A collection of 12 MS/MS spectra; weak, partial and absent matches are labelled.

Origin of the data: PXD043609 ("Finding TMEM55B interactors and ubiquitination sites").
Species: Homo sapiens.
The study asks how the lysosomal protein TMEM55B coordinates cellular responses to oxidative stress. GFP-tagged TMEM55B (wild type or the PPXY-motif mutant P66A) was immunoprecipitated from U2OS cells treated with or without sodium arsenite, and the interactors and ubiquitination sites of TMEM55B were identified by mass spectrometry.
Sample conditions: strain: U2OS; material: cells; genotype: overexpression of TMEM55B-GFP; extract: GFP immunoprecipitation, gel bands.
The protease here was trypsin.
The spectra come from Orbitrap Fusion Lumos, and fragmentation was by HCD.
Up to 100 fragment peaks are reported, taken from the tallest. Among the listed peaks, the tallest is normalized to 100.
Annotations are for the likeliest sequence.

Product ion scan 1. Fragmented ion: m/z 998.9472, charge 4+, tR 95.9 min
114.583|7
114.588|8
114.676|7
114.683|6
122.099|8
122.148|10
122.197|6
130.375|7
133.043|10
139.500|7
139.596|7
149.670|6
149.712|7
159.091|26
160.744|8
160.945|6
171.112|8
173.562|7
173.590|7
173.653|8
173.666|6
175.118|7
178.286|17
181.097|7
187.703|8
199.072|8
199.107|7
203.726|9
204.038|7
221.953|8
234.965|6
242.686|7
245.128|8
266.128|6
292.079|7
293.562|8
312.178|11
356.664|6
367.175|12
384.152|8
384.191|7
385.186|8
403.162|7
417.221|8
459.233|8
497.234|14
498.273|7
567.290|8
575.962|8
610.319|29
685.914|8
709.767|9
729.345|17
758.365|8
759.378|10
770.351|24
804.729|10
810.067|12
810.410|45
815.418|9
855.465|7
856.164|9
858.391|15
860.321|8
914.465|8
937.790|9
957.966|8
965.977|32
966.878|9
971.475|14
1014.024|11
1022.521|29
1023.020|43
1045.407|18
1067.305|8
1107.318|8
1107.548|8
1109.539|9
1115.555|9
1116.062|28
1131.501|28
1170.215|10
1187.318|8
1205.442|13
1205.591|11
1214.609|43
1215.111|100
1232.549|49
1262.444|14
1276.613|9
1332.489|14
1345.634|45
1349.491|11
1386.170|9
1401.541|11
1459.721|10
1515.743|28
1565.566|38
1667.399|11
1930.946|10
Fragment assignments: {"y1 +R": 175.118, "y2 +H": 312.178, "y6": 729.345, "y7 +E": 858.391, "y8 +I": 971.475, "y9 +C[Carbamidomethyl]": 1131.501, "y10 +T": 1232.549, "y11 +L": 1345.634, "y13 +GI": 1515.743, "y17": 1930.946, "y17 2+": 965.977, "y18 2+ +L": 1022.521, "y19 2+ +W": 1115.555, "y21 2+ +PT": 1214.609, "y21 3+": 810.067, "b5": 497.234, "b6 +I": 610.319, "b7 +C[Carbamidomethyl]": 770.351, "b9 +C[Carbamidomethyl]D": 1045.407, "b10 +C[Carbamidomethyl]": 1205.442, "b12 +GS": 1349.491, "b14 +SE": 1565.566, "y6-NH3 2+": 356.664, "y21-H2O 2+": 1205.591, "y25-NH3 2+": 1386.170, "int(LG)": 171.112, "int(PT-H2O)": 181.097, "int(PT)": 199.107, "int(PTW-H2O)": 367.175, "int(PGND)": 384.152, "int(PTW)": 385.186, "int(C[Carbamidomethyl]IE)": 403.162, "int(PTWL)": 498.273, "imm(C(cam))": 133.043, "imm(W)": 159.091, "y18 2+ isotope": 1023.020, "y21 2+ isotope": 1215.111}
Best candidate: LPGNDIC[Carbamidomethyl]C[Carbamidomethyl]DC[Carbamidomethyl]GSSEPTWLSTNLGILTC[Carbamidomethyl]IEC[Carbamidomethyl]SGIHR
Confidence in the match: firm, 98%
Formula: C164H262N48O58S5; Precursor mass error: -0.9 ppm; Matched intensity: 57%; From protein: Arf-GAP with SH3 domain, ANK repeat and PH domain-containing protein 1 (ASAP1, Q9ULH1); Species: Homo sapiens

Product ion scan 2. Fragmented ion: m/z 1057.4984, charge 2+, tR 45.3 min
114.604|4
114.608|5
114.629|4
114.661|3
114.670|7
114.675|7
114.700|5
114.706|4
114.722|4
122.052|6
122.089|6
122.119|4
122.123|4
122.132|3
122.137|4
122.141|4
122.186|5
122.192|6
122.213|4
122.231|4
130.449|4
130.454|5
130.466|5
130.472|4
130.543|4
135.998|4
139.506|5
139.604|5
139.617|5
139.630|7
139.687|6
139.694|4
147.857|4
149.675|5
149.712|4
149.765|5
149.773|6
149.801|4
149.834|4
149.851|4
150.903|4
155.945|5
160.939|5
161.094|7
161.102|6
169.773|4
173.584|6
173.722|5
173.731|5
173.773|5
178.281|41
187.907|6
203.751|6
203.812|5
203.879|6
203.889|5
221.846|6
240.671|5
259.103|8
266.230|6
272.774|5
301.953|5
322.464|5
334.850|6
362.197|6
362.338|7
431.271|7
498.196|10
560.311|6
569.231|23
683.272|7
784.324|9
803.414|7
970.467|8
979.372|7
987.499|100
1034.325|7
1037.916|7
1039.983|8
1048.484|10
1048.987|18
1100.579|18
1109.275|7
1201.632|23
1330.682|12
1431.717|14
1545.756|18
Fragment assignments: {"y3 +QRK": 431.271, "y4 +E": 560.311, "y6 +GW": 803.414, "y8 +PS": 987.499, "y9 +L": 1100.579, "y10 +T": 1201.632, "y11 +E": 1330.682, "y12 +T": 1431.717, "y13 +N": 1545.756, "b5": 498.196, "b6 +A": 569.231, "b7 +N": 683.272, "b8 +T": 784.324, "y8-NH3": 970.467, "prec-H2O 2+": 1048.484, "prec-NH3 2+": 1048.987, "int(SGN)": 259.103}
Best candidate: [Gln->pyro-Glu]-QQSGNANTETLPSGWEQRK
Confidence in the match: firm, 99%
Formula: C88H136N28O33; Precursor mass error: -0.1 ppm; Matched intensity: 43%; From protein: NEDD4-like E3 ubiquitin-protein ligase WWP1 (WWP1, Q9H0M0); Species: Homo sapiens

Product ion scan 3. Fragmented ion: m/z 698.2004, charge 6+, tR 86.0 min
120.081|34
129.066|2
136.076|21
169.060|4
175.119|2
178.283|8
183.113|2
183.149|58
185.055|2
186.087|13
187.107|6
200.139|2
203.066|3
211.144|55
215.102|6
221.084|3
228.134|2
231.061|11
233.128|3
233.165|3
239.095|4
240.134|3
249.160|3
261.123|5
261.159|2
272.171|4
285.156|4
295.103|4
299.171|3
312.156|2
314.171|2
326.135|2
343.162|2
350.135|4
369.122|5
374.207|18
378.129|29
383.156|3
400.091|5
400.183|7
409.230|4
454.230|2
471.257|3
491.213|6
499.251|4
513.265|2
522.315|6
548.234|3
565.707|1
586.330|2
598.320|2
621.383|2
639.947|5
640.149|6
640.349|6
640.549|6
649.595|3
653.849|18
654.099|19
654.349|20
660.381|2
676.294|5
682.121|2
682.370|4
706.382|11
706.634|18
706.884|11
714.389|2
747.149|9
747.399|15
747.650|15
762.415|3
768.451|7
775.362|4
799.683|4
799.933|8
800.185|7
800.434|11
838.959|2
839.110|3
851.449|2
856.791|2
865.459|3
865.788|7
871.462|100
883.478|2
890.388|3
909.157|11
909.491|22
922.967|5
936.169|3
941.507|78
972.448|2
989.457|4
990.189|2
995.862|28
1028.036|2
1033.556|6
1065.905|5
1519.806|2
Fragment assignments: {"y1 +R": 175.119, "y2 +P": 272.171, "y3 +H": 409.230, "y4 +L": 522.315, "y5 +V": 621.383, "y6 +F": 768.451, "y7 +D": 883.478, "y12": 1519.806, "y18 3+": 762.415, "y20 3+ +TE": 839.110, "y21 3+ +P": 871.462, "y22 3+ +L": 909.157, "y23 3+ +P": 941.507, "y24 3+ +Y": 995.862, "y25 3+ +L": 1033.556, "y26 3+ +P": 1065.905, "b2 +DD": 231.061, "b3 +F": 378.129, "b4 +L": 491.213, "b5 +G": 548.234, "b6 +Q": 676.294, "b7 +V": 775.362, "b8 +D": 890.388, "b9 +V": 989.457, "y7-H2O": 865.459, "a2": 203.066, "a3": 350.135, "int(PL-CO)": 183.149, "int(GQ)": 186.087, "int(VD-CO)": 187.107, "int(QV-CO)": 200.139, "int(PL)": 211.144, "int(VD)": 215.102, "int(QV)": 228.134, "int(YP-CO)": 233.128, "int(FL-CO)": 233.165, "int(YP)": 261.123, "int(FL)": 261.159, "int(GQV)": 285.156, "int(LGQ)": 299.171, "int(DVP)": 312.156, "int(VDV)": 314.171, "int(QVD)": 343.162, "int(PLY)": 374.207, "int(GQVD)": 400.183, "int(PLYP)": 471.257, "imm(F)": 120.081, "imm(Y)": 136.076, "y22 3+ isotope": 909.491}
Best candidate: DDFLGQVDVPLYPLPTENPRLERPYTFKDFVLHPR
Confidence in the match: firm, 99%
Formula: C195H291N49O54; Precursor mass error: +1.3 ppm; Matched intensity: 68%; From protein: E3 ubiquitin-protein ligase NEDD4 (NEDD4, P46934); Species: Homo sapiens

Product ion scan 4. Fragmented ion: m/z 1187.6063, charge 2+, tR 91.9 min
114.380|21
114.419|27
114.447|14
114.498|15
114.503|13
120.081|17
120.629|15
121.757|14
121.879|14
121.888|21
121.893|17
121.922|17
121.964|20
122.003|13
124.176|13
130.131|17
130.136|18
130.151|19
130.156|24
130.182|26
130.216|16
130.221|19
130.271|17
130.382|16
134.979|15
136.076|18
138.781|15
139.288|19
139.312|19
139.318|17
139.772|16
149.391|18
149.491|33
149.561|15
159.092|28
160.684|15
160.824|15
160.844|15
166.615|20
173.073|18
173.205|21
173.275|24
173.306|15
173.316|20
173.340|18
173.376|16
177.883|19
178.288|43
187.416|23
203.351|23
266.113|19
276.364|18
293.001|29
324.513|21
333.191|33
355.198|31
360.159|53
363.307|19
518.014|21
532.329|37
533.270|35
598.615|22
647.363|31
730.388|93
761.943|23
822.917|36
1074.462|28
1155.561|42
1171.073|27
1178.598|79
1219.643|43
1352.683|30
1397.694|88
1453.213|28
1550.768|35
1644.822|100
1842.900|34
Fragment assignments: {"y4": 532.329, "y10": 1219.643, "y14": 1644.822, "y14 2+": 822.917, "b6": 730.388, "b10": 1155.561, "b14": 1550.768, "b16 +YE": 1842.900, "prec-H2O 2+": 1178.598, "imm(Y)": 136.076}
Best candidate: [Gln->pyro-Glu]-QVYLSRPPAC[Carbamidomethyl]PQGLYELMLR
Confidence in the match: tentative, 60%

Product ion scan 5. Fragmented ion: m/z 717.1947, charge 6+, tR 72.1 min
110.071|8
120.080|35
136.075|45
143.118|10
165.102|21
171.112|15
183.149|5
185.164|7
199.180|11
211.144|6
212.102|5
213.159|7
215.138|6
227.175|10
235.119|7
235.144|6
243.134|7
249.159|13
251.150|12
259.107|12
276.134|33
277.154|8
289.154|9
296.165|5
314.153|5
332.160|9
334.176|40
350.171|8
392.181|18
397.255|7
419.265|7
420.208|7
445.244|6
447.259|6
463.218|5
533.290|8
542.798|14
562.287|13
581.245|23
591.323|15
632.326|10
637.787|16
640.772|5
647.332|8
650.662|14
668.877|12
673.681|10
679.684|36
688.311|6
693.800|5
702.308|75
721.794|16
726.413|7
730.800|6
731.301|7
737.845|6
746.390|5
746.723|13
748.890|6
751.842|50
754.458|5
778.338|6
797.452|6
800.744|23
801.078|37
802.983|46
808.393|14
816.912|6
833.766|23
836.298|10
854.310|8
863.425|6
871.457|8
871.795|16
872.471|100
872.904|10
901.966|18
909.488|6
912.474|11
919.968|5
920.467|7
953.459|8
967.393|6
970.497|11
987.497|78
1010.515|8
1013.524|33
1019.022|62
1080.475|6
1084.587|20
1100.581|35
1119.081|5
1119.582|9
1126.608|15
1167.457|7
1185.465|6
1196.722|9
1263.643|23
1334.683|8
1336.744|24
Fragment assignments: {"y5": 591.323, "y5 2+": 296.165, "y10": 1084.587, "y10 2+": 542.798, "y15 2+": 816.912, "y17 2+ +GI": 901.966, "y18 2+ +H": 970.497, "y18 3+": 647.332, "y19 2+ +P": 1019.022, "y19 3+": 679.684, "y21 2+ +SI": 1119.081, "y21 3+": 746.390, "y22 3+ +Y": 800.744, "y23 3+ +V": 833.766, "y24 3+ +I": 871.457, "b2 +FQ": 276.134, "b13 2+": 730.800, "y3-H2O 2+": 165.102, "y19-NH3 2+": 1010.515, "b2-NH3": 259.107, "b13-H2O 2+": 721.794, "b14-H2O 2+": 778.338, "int(MSL-H2O)": 314.153, "int(MSL)": 332.160, "int(VYS)": 350.171, "imm(H)": 110.071, "imm(F)": 120.080, "imm(Y)": 136.075, "b13 2+ isotope": 731.301, "y21 3+ isotope": 746.723, "y22 3+ isotope": 801.078, "y24 3+ isotope": 871.795, "y21 2+ isotope": 1119.582}
Best candidate: FQMSLPGHEDC[Carbamidomethyl]GTILIVYSIPHGIQGPEHPNPGKPFTAR
Confidence in the match: good, 90%
Formula: C193H293N53O55S2; Precursor mass error: +1.0 ppm; Matched intensity: 35%; From protein: Probable E3 ubiquitin-protein ligase DTX2 (DTX2, Q86UW9); Species: Homo sapiens

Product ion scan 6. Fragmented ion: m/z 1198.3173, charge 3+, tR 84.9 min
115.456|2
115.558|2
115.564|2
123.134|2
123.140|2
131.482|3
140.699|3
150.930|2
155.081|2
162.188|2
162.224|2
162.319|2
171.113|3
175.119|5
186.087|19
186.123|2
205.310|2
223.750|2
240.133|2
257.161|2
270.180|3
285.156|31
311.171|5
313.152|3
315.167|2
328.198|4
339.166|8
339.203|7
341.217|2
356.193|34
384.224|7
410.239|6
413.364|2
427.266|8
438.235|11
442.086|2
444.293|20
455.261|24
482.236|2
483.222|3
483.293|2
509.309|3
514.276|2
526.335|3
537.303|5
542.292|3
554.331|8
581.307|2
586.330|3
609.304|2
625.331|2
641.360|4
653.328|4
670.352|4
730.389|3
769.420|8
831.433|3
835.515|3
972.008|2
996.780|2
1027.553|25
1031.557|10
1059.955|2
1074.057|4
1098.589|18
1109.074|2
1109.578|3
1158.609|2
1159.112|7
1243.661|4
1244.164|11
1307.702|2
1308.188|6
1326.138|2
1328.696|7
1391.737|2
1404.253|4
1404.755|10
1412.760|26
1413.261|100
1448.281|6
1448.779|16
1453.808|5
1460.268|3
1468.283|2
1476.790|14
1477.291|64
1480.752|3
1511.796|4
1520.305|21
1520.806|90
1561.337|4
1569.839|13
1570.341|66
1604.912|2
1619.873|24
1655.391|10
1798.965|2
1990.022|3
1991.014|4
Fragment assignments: {"y1 +R": 175.119, "y4 +VGI": 444.293, "y7 +GND": 730.389, "y8 +T": 831.433, "y10 +PV": 1027.553, "y10 2+": 514.276, "y11 +A": 1098.589, "y13 +MV": 1328.696, "y19": 1990.022, "y21 2+ +AR": 1109.074, "y22 2+ +V": 1158.609, "y24 2+ +GL": 1243.661, "y25 2+ +Q": 1307.702, "y27 2+ +PL": 1412.760, "y28 2+ +A": 1448.281, "y29 2+ +G": 1476.790, "y30 2+ +S": 1520.305, "y31 2+ +V": 1569.839, "b2 +AN": 186.087, "b3 +V": 285.156, "b4 +A": 356.193, "b5 +V": 455.261, "b6 +V": 554.331, "b7 +S": 641.360, "b9 +GA": 769.420, "y3-NH3": 328.198, "y4-NH3": 427.266, "y5-NH3": 542.292, "y27-NH3 2+": 1404.253, "y29-NH3 2+": 1468.283, "y30-NH3 2+": 1511.796, "y31-NH3 2+": 1561.337, "b4-NH3": 339.166, "b5-NH3": 438.235, "b6-NH3": 537.303, "a3": 257.161, "a6": 526.335, "int(VAV)": 270.180, "int(SGAP)": 313.152, "int(SIN)": 315.167, "int(PLQ)": 339.203, "int(GLVA)": 341.217, "int(NVAV)": 384.224, "int(APLQ)": 410.239, "int(PLQGL)": 509.309, "y21 2+ isotope": 1109.578, "y24 2+ isotope": 1244.164, "y27-NH3 2+ isotope": 1404.755, "y28 2+ isotope": 1448.779, "y19 isotope": 1991.014}
Best candidate: ANVAVVSGAPLQGLVARPSSINYMVAPVTGNDVGIR
Confidence in the match: firm, 99%
Formula: C157H262N46O48S; Precursor mass error: +2.9 ppm; Matched intensity: 48%; From protein: Isoform 2 of Syntenin-1 (SDCBP, O00560-2); Species: Homo sapiens

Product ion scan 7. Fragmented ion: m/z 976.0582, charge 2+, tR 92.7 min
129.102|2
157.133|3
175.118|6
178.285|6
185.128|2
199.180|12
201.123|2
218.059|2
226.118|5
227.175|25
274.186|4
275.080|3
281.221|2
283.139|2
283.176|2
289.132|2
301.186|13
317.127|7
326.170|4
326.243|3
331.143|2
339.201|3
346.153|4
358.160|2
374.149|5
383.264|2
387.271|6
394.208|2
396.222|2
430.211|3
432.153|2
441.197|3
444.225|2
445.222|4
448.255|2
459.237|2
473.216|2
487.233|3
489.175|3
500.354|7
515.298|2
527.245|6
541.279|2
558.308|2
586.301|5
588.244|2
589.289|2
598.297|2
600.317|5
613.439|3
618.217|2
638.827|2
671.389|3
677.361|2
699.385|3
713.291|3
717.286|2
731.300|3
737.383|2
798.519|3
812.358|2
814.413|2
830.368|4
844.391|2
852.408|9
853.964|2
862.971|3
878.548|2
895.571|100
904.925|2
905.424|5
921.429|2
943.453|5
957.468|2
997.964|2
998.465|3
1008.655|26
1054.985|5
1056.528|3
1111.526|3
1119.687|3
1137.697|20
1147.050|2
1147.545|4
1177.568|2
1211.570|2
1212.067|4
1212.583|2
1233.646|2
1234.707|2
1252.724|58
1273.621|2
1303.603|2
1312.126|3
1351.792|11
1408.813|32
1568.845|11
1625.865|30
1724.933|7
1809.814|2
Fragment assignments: {"y1 +R": 175.118, "y2 +V": 274.186, "y3 +L": 387.271, "y4 +L": 500.354, "y5 +I": 613.439, "y7 +AN": 798.519, "y8 +P": 895.571, "y9 +L": 1008.655, "y10 +E": 1137.697, "y11 +D": 1252.724, "y12 +V": 1351.792, "y13 +G": 1408.813, "y14 +C[Carbamidomethyl]": 1568.845, "y15 +G": 1625.865, "y16 +V": 1724.933, "y16 2+": 862.971, "b2 +IL": 227.175, "b3 +V": 326.243, "b4 +G": 383.264, "b6 +C[Carbamidomethyl]G": 600.317, "b7 +V": 699.385, "b8 +D": 814.413, "b9 +E": 943.453, "b10 +L": 1056.528, "y8-NH3": 878.548, "y10-H2O": 1119.687, "y11-H2O": 1234.707, "y16-H2O 2+": 853.964, "a2": 199.180, "a7": 671.389, "int(GC[Carbamidomethyl])": 218.059, "int(GC[Carbamidomethyl]G)": 275.080, "int(PAN)": 283.139, "int(VGC[Carbamidomethyl])": 317.127, "int(DEL)": 358.160, "int(VGC[Carbamidomethyl]G)": 374.149, "int(LPAN)": 396.222, "int(LVGC[Carbamidomethyl])": 430.211, "int(C[Carbamidomethyl]GVD)": 432.153}
Best candidate: ILVGC[Carbamidomethyl]GVDELPANILLVR
Confidence in the match: firm, 99%
Formula: C87H151N23O25S; Precursor mass error: +2.4 ppm; Matched intensity: 70%; From protein: E3 ubiquitin-protein ligase SH3RF3 (SH3RF3, Q8TEJ3); Species: Homo sapiens

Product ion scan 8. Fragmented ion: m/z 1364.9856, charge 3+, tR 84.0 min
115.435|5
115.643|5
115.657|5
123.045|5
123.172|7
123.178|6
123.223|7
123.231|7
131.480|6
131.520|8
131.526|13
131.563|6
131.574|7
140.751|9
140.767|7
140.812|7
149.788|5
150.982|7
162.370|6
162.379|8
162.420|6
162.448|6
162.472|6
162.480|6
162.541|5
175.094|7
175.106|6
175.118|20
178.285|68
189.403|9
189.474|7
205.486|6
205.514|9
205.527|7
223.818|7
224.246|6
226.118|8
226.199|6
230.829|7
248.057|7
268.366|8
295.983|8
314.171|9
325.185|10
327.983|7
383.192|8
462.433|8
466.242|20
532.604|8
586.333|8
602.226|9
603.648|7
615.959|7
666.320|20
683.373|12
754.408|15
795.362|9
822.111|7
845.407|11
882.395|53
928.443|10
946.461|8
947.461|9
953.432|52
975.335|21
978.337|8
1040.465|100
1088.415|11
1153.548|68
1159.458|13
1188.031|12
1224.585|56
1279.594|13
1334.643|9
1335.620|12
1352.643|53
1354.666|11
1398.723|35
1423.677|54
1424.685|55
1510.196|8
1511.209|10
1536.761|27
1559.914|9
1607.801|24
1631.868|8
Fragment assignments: {"y1 +R": 175.118, "y3 +YQ": 466.242, "y5 +AE": 666.320, "y6 +E": 795.362, "y7 +S": 882.395, "y8 +A": 953.432, "y9 +S": 1040.465, "y10 +L": 1153.548, "y11 +A": 1224.585, "y12 +Q": 1352.643, "y13 +A": 1423.677, "y14 +L": 1536.761, "y15 +A": 1607.801, "y27 2+": 1510.196, "b3 +ALE": 314.171, "b8": 845.407, "b9 +T": 946.461, "b13": 1398.723, "y12-H2O": 1334.643, "b9-H2O": 928.443, "int(PQ)": 226.118, "int(PQV)": 325.185, "int(PSC[Carbamidomethyl]QE)": 602.226, "b9 isotope": 947.461, "y13 isotope": 1424.685}
Best candidate: ALEMSLAETKPQVPSC[Carbamidomethyl]QEEEDLALAQALSASEAEYQR
Confidence in the match: firm, 99%
Formula: C172H278N46O65S2; Precursor mass error: +1.1 ppm; Matched intensity: 57%; From protein: AN1-type zinc finger protein 2B (ZFAND2B, Q8WV99); Species: Homo sapiens

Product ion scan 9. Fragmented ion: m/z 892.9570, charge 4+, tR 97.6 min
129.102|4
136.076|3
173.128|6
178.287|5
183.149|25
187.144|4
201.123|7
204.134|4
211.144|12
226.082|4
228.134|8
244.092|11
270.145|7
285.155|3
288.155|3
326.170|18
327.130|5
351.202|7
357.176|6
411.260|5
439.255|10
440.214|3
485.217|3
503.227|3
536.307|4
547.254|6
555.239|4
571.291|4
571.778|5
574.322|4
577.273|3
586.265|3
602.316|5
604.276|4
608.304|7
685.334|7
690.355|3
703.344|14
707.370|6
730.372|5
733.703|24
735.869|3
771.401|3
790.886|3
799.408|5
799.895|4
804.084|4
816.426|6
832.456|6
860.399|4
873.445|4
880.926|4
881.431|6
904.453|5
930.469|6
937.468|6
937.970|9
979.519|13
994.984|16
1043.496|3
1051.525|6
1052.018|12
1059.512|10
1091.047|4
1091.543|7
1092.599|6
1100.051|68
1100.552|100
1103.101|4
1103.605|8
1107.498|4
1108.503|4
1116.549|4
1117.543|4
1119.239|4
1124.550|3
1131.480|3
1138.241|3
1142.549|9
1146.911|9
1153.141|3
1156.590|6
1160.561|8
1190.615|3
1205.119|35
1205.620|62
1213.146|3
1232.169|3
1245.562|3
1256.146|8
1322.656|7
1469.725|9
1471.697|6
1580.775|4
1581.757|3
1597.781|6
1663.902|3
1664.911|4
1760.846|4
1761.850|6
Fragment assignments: {"y2 +GK": 204.134, "y3 +F": 351.202, "y5 +EQ": 608.304, "y6 +V": 707.370, "y9 +SGK": 979.519, "y10 +I": 1092.599, "y12 +DD": 1322.656, "y13 +F": 1469.725, "y14 +Q": 1597.781, "y15 +Y": 1760.846, "y15 2+": 880.926, "y16 2+ +L": 937.468, "y17 2+ +D": 994.984, "y18 2+ +I": 1051.525, "y19 2+ +P": 1100.051, "y19 3+": 733.703, "y20 2+ +L": 1156.590, "y20 3+": 771.401, "y21 2+ +P": 1205.119, "b2 +VT": 201.123, "b3 +S": 288.155, "b5 +MQ": 547.254, "b6 +G": 604.276, "b7 +V": 703.344, "b8 +I": 816.426, "b9 +N": 930.469, "b10 +E": 1059.512, "b11 +T": 1160.561, "y1-H2O": 129.102, "y14-NH3 2+": 790.886, "y19-H2O 2+": 1091.047, "y19-NH3 2+": 1091.543, "b3-H2O": 270.145, "b6-H2O": 586.265, "b7-H2O": 685.334, "b11-H2O": 1142.549, "a2": 173.128, "int(PL-CO)": 183.149, "int(PL)": 211.144, "int(NE-H2O)": 226.082, "int(IN)": 228.134, "int(NE)": 244.092, "int(QGV)": 285.155, "int(PID)": 326.170, "int(INE)": 357.176, "int(LPID)": 439.255, "int(PLPID)": 536.307, "int(PIDLY)": 602.316, "int(PIDLYQ)": 730.372, "imm(Y)": 136.076, "y15 2+ isotope": 881.431, "y16 2+ isotope": 937.970, "y18 2+ isotope": 1052.018, "y19 2+ isotope": 1100.552, "y21 2+ isotope": 1205.620, "y15 isotope": 1761.850}
Best candidate: VTSMQGVINETPLPIDLYQFDDISGKVEQFGK
Confidence in the match: firm, 99%
Formula: C160H250N38O52S; Precursor mass error: +5.1 ppm; Matched intensity: 78%; From protein: Teneurin-3 (TENM3, Q9P273); Species: Homo sapiens

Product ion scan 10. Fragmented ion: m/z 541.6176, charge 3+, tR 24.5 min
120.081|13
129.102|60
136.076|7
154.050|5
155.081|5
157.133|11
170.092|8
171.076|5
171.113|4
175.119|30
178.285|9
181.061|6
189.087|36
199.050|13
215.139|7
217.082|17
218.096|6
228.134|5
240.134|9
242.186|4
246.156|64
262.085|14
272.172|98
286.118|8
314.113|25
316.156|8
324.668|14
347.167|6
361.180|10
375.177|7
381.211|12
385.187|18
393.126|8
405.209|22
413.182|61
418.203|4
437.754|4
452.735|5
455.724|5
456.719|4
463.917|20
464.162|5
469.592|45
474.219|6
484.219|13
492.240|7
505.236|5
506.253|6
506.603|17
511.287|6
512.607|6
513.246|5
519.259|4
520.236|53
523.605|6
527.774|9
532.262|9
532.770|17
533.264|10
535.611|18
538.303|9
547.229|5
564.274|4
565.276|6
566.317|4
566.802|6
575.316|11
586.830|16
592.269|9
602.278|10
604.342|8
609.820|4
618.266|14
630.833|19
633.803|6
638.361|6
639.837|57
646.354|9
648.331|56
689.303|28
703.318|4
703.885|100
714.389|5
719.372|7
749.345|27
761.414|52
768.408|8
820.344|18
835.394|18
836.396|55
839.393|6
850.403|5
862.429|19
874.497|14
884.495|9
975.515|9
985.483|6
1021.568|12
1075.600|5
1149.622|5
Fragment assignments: {"y1 +R": 175.119, "y3 +TE": 405.209, "y4 +D": 520.236, "y5 +K": 648.331, "y5 2+": 324.668, "y6 +L": 761.414, "y6 2+": 381.211, "y7 +L": 874.497, "y7 2+": 437.754, "y8 +F": 1021.568, "y8 2+": 511.287, "y9 +Q": 1149.622, "y9 2+": 575.316, "y10 2+ +E": 639.837, "y11 2+ +K": 703.885, "y11 3+": 469.592, "y12 2+ +E": 768.408, "y12 3+": 512.607, "b2 +SE": 217.082, "b4 +KE": 474.219, "b5 +Q": 602.278, "b6 +F": 749.345, "b6 2+": 375.177, "b7 +L": 862.429, "b8 +L": 975.515, "b10 2+ +KD": 609.820, "y5-NH3 2+": 316.156, "y9-NH3 2+": 566.802, "y10-H2O 2+": 630.833, "a2": 189.087, "prec-H2O 3+": 535.611, "int(LK)": 242.186, "imm(F)": 120.081}
Best candidate: SEKEQFLLKDTER
Confidence in the match: firm, 99%
Formula: C70H115N19O25; Precursor mass error: -0.1 ppm; Matched intensity: 45%; From protein: EF-hand calcium-binding domain-containing protein 4B (CRACR2A, Q9BSW2); Species: Homo sapiens

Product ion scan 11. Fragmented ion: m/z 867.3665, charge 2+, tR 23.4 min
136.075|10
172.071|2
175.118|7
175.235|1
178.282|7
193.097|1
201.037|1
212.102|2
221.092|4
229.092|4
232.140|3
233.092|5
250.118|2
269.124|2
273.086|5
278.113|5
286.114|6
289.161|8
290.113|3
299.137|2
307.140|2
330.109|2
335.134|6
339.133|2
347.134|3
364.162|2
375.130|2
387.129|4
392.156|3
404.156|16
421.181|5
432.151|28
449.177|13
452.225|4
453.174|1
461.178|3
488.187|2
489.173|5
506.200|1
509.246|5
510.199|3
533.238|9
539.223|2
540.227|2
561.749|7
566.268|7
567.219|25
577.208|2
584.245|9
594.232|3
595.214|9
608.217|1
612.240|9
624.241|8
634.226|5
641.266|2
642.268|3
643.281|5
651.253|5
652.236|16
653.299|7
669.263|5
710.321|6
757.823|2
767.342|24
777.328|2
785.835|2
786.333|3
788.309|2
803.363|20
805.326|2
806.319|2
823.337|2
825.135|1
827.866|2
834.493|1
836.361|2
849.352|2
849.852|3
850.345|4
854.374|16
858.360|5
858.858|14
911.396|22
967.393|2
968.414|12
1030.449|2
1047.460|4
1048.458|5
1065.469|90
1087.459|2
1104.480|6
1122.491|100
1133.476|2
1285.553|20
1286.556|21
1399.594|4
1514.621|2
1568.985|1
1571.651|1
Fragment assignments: none made
Best candidate: no peptide assigned

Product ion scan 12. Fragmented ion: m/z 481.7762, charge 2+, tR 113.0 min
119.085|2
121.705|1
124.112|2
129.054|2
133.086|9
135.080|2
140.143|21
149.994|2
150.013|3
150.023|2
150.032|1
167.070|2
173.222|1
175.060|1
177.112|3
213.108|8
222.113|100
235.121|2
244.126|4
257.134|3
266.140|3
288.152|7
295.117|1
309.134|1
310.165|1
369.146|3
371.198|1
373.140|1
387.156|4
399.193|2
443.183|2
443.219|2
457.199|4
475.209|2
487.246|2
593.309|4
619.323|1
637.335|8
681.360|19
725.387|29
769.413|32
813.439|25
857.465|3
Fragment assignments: none made
Best candidate: unidentified